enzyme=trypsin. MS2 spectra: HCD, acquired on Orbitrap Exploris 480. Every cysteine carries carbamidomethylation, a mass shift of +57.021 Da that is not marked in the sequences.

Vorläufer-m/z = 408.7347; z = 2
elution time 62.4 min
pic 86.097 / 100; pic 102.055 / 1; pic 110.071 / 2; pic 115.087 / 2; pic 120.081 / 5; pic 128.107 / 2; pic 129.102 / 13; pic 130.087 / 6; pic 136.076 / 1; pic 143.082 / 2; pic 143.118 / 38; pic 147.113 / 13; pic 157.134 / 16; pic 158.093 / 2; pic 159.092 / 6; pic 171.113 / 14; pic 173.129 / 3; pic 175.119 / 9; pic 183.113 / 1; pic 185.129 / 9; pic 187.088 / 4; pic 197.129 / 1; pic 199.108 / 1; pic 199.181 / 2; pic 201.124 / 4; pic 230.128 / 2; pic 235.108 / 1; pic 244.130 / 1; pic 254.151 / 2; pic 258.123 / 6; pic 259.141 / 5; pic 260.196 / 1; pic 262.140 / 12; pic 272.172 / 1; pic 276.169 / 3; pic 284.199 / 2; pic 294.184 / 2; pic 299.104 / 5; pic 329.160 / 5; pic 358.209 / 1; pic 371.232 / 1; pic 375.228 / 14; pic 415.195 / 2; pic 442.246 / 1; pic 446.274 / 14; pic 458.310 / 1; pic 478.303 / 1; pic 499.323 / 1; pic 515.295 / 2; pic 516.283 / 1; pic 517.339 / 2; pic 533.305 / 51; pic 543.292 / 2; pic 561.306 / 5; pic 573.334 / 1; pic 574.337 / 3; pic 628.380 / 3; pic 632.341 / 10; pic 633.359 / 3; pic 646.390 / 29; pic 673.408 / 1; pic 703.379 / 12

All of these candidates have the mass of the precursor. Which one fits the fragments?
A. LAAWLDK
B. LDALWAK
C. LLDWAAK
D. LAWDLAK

It is A, LAAWLDK. b and y ions matched in the spectrum: 8 for A, 2 for B, 2 for C and 4 for D.

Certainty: confident
Marked peaks: immonium L/I 86.097, AA-CO internal 115.087, y1-H2O+ 129.102, y1-NH3+ 130.087, AA internal 143.082, y1+ 147.113, a2+ 157.134, immonium W 159.092, b2+ 185.129, AW-CO internal 230.128, y2-H2O+ 244.130, AW internal 258.123, y2+ 262.140, AAW internal 329.160, y3+ 375.228, b4+ 442.246, y4-H2O+ 543.292, y4+ 561.306, y5+ 632.341, y6+ 703.379
Further peaks fit a co-eluting peptide: GLLSAVTR/2 at m/z 408.75, with b2+ 171.113, y1+ 175.119, y2+ 276.169, b3+ 284.199, b4+ 371.232, y4+ 446.274, y5+ 533.305, y6+ 646.390